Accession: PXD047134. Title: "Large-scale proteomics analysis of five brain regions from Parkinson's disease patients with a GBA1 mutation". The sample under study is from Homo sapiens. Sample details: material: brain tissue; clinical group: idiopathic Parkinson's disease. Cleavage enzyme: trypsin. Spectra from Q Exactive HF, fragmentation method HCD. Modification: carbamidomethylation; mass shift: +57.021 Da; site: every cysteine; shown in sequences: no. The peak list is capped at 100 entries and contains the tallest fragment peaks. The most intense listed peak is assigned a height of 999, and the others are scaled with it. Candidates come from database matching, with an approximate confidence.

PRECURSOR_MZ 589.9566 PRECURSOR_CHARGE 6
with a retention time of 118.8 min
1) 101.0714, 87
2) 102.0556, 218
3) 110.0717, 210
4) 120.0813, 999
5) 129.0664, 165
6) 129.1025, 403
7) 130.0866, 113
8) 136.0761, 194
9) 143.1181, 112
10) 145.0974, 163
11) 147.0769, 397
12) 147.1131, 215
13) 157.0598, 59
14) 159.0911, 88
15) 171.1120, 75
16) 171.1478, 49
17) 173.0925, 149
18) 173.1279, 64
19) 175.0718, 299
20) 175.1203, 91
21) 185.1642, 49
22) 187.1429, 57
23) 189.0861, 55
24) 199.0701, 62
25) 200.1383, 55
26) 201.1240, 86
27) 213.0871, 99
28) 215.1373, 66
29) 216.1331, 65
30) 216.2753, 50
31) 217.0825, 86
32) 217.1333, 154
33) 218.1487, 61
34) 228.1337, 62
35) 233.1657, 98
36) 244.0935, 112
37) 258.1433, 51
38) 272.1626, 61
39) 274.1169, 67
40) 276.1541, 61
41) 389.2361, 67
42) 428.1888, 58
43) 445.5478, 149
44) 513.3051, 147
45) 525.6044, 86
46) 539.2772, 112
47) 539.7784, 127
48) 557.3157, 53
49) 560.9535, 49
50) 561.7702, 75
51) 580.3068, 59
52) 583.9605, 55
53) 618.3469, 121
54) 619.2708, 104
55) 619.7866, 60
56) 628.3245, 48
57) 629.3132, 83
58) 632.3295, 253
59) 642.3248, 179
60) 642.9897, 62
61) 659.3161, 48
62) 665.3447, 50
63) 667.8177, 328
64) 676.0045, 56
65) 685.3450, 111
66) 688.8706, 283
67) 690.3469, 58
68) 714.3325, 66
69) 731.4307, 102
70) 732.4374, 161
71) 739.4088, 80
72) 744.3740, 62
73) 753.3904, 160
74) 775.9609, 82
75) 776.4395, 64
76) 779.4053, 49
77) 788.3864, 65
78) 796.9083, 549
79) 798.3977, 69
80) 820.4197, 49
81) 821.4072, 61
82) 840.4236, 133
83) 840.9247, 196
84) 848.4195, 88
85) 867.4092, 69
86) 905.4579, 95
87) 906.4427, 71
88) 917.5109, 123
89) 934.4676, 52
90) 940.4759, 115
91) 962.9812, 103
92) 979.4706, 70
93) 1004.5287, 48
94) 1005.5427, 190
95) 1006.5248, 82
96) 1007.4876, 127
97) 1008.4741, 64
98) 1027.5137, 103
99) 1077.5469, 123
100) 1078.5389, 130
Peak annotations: 147.11 -> y_1+, 218.15 -> y_2+, 714.33 -> y_6+, 561.77 -> y_10++, 667.82 -> y_12++, 445.55 -> y_12+++, 428.19 -> b_8++, 905.46 -> b_16++, 962.98 -> b_17++, 642.32 -> b_17+++, 1027.51 -> b_18++, 685.35 -> b_18+++, 129.10 -> y_1-H2O+, 130.09 -> y_1-NH3+, 200.14 -> y_2-H2O+, 201.12 -> y_2-NH3+, 659.32 -> y_12-NH3++, 1078.54 -> b_10-H2O+, 539.78 -> b_10-H2O++, 796.91 -> b_14-NH3++, 217.13 -> a_2+, 102.06 -> imm(E), 110.07 -> imm(H), 120.08 -> imm(F)
First choice: PFSNSHNALKLRFPAEDEFPDLSAHNNHMAK, 0.90
Theoretical neutral mass: 3533.6899 Da | Intensity explained: 38% | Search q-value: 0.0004 | Protein: Creatine kinase B-type (CKB, P12277) | Taxon: Homo sapiens | Neutral mass: 3533.696 Da | Residues the ladder does not order: P1-A8, L9-E16, P20-D21, L22-H25, N26-M29